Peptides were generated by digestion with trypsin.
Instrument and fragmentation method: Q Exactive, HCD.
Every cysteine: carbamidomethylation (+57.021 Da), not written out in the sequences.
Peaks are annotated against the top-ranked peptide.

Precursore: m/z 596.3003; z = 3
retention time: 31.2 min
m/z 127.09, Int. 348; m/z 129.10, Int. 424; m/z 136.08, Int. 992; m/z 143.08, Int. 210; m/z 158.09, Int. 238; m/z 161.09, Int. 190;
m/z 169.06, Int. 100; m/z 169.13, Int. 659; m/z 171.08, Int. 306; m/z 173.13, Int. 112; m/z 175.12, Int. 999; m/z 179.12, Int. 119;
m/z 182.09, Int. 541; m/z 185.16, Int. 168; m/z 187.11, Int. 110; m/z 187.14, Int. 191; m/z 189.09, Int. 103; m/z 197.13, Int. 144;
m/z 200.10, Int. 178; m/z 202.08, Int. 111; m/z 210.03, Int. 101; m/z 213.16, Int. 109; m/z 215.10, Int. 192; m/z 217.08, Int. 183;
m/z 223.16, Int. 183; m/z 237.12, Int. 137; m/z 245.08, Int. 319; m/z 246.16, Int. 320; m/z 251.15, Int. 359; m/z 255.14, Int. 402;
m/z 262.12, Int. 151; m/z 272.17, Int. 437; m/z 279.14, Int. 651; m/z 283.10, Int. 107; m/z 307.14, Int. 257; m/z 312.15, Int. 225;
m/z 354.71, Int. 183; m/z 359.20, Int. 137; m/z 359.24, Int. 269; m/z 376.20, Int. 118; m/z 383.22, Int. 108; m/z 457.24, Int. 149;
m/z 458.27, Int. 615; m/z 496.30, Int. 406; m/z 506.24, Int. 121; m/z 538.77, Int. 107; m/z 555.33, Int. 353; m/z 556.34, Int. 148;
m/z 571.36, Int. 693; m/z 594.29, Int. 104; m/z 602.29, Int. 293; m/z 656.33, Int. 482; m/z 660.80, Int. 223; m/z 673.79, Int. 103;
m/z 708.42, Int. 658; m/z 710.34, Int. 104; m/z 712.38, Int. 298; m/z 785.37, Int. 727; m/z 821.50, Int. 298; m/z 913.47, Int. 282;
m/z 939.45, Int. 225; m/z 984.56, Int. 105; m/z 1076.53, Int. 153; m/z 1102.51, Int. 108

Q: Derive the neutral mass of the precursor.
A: Taking the proton mass 1.00728 off the m/z and then multiplying by 3 gives 1785.879 Da.

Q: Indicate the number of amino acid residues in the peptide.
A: A total of 16 residues.

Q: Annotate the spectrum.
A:
175.12,y1
136.08,imm(Y)
571.36,y5
708.42,y6
458.27,y4
272.17,y2
255.14,y2-NH3
171.08,b2-H2O
821.50,y7
158.09,y1-NH3
161.09,a2
354.71,y6(2+)
984.56,y8
189.09,b2

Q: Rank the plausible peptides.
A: STQGNSNNYLHLSVPR (99%)

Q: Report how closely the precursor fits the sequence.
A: Error +1.8 ppm vs. calculated m/z 596.2992.

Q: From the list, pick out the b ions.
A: b2.